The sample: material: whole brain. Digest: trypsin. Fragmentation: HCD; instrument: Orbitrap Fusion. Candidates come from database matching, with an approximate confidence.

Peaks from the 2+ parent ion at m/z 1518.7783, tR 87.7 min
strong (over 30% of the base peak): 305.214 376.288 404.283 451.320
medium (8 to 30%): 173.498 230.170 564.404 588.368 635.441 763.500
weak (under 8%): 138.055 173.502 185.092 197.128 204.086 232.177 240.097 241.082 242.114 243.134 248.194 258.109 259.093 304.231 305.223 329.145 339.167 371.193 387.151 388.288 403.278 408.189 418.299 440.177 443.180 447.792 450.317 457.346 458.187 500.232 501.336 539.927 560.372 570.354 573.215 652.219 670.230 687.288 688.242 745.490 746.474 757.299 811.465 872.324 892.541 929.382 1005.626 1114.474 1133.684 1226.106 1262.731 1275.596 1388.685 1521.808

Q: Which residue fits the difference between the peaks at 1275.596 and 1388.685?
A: The gap is 113.089, which matches leucine or isoleucine (L/I), residue mass 113.084.

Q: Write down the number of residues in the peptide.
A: The peptide is 22 residues long.

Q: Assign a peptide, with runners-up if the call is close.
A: [TMTpro]-VPSPGSSEDDLQEEEQLEQAIK[TMTpro]
Reliability: confident, 99%

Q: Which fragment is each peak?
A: 404.283 [b1+] | 376.288 [a1+] | 451.320 [y1+] | 305.214 [whole tag] | 635.441 [y3+] | 564.404 [y2+] | 588.368 [b3+] | 763.500 [y4+] | 892.541 [y5+] | 1005.626 [y6+] | 573.215 [internal-PGSSED] | 242.114 [internal-SPG] | 560.372 [a3+] | 746.474 [y4-NH3+] | 745.490 [y4-H2O+] | 258.109 [internal-QE] | 241.082 [internal-EE-H2O] | 1275.596 [b10+] | 387.151 [internal-QEE] | 240.097 [internal-QE-H2O] | 371.193 [internal-LQE] | 185.092 [internal-PS] | 259.093 [internal-EE] | 501.336 [b2+] | 1388.685 [b11+] | 570.354 [b3-H2O+] | 811.465 [b6-H2O+] | 500.232 [internal-LQEE] | 458.187 [internal-PGSSE] | 339.167 [internal-PSPG] | 329.145 [internal-EQA] | 1133.684 [y7+] | 1262.731 [y8+] | 243.134 [internal-LE]

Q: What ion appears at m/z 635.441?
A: What appears at m/z 635.441 is y3+, namely the last 3 residues (AIK), charge 1+.

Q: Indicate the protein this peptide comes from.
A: Secretogranin-2 (Scg2, P10362), residues 529 to 550.

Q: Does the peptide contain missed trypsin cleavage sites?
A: Count: 0.